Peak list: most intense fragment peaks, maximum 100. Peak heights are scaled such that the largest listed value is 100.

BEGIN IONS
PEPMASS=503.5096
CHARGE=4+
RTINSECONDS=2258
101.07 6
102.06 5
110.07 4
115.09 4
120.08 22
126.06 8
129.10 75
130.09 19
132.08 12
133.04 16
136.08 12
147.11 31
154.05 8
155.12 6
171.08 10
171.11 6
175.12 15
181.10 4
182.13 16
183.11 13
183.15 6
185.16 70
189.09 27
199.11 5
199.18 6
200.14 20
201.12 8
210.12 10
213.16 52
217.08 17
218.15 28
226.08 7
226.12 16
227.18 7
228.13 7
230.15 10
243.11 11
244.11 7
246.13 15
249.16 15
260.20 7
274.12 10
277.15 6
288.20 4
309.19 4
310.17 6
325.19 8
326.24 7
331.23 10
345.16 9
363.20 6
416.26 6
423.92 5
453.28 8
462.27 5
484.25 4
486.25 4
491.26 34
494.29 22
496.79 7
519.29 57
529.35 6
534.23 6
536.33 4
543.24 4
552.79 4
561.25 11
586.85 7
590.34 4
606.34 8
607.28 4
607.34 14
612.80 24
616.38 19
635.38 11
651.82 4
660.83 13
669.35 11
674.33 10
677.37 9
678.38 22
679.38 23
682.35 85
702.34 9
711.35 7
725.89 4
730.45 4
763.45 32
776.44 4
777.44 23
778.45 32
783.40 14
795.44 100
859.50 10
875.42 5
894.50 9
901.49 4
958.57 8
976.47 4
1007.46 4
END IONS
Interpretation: SETKDLLFRDDTVC[Carbamidomethyl]LAK, 99%
Modified residues: carbamidomethylation on C14
Formula: C86H143N23O30S
Monoisotopic mass: 2010.0092 Da
Matched intensity: 31%
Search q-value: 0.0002
Residues the ladder does not order: S1-E2, T3-K4, F8-D11
Peak labels:
- 129.10: y1-H2O
- 491.26: y4
- 147.11: y1
- 218.15: y2
- 189.09: a2
- 612.80: y10++
- 120.08: Imm-F
- 200.14: y2-H2O
- 130.09: y1-NH3
- 217.08: b2
- 133.04: Imm-C(cam)
- 783.40: y13++
- 660.83: b11++
- 669.35: y11++
- 561.25: b5
- 331.23: y3
- 674.33: b6
- 702.34: b12-H2O++
- 345.16: int(C[Carbamidomethyl]LA)
- 201.12: y2-NH3
- 711.35: b12++
- 534.23: int(FRDD)
- 102.06: Imm-E
- 590.34: y5
- 543.24: b5-H2O
- 651.82: b11-H2O++
- 725.89: y12++

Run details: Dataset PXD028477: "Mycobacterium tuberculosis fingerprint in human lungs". Organisms in this study: Homo sapiens and Mycobacterium tuberculosis H37Rv. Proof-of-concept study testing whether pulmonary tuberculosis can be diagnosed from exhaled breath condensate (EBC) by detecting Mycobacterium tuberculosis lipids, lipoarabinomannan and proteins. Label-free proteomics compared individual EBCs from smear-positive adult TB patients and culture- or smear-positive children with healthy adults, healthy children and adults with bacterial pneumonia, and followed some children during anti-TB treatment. The sample was digested using trypsin. The mass spectrometer used for acquisition was Q Exactive HF-X.